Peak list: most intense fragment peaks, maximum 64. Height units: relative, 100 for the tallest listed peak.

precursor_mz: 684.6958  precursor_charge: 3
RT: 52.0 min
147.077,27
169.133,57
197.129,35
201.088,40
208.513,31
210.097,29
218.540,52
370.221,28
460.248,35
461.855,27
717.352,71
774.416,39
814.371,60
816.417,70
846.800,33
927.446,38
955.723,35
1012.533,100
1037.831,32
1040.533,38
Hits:
* EGRQDVEILPVVGAEGVER 0.90
Matched intensity: 62%; Bonds covered: 6 of 18; Measured neutral mass: 2051.066 Da
Fragment assignments:
- 169.133: PV-CO internal
- 197.129: PV internal
- 201.088: AE internal
- 460.248: y4
- 717.352: y7
- 814.371: b7
- 816.417: y8
- 927.446: b8
- 1012.533: y10
- 1040.533: b9

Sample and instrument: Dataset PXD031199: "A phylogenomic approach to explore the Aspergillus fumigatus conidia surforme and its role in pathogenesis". Sample details: material: conidial surface peptides (trypsin shaving); medium: potato dextrose agar. Digested with trypsin. Spectrometer: Q Exactive HF.